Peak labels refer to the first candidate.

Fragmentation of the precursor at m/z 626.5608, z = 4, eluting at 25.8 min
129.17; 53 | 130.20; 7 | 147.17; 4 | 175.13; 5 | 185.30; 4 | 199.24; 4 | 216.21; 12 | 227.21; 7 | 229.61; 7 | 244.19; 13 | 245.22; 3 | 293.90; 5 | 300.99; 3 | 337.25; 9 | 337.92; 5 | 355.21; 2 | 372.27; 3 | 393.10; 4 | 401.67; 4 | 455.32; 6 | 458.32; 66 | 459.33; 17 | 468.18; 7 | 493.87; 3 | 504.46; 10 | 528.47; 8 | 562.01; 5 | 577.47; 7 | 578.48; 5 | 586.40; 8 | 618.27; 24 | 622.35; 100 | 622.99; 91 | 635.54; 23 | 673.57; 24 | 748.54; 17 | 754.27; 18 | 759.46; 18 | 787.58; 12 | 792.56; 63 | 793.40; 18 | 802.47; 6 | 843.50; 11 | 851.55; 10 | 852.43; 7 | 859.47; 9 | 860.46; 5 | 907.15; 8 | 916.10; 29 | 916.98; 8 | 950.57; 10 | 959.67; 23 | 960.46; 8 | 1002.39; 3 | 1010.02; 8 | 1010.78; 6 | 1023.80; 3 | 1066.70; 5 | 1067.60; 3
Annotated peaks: 175.13 is y1 +R, 458.32 is y4 +PVS, 586.40 is y5 +K, 293.90 is y5²⁺, 673.57 is y6 +S, 337.25 is y6²⁺, 802.47 is y7 +E, 493.87 is y9²⁺ +PS, 787.58 is y14²⁺, 859.47 is y16²⁺ +SG, 1010.02 is y19²⁺ +DSV, 1066.70 is y20²⁺ +L, 754.27 is y21³⁺ +Q, 792.56 is y22³⁺ +D, 244.19 is b2 +KD, 372.27 is b3 +Q, 759.46 is b14²⁺, 851.55 is b16²⁺ +PS, 916.10 is b17²⁺ +E, 959.67 is b18²⁺ +S, 1023.80 is b19²⁺ +K, 227.21 is b2-NH3, 355.21 is b3-NH3, 950.57 is b18-H2O²⁺, 216.21 is a2, 635.54 is y18³⁺ or y12-NH3²⁺, 622.35 is precursor-H2O⁴⁺, 459.33 is y4+i
Sequences that fit: {"KDQLDSVSGRMENGPSESKPVSR": 0.99}
Modifications: none | Elemental formula: C101H171N33O39S | Precursor mass error: +0.3 ppm | Share of listed intensity explained: 59% | Bonds covered: 12 of 22 | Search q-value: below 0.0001 | From protein: DmX-like protein 2 (Dmxl2, Q8BPN8) | Taxon: Mus musculus | Precursor neutral mass: 2502.214 Da | Order taken from the database: D5-V7, S8-G9, R10-G14, P15-S16, P20-S22

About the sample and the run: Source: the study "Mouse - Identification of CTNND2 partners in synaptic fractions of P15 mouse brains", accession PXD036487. The sample material stems from Mus musculus. Sample details: strain: Swiss; material: brain synaptic membrane fraction; time: postnatal day 15. enzyme=trypsin. For these measurements the instrument was Orbitrap Fusion and fragmentation was done by HCD. Expect fragment mass errors of up to 0.5 m/z.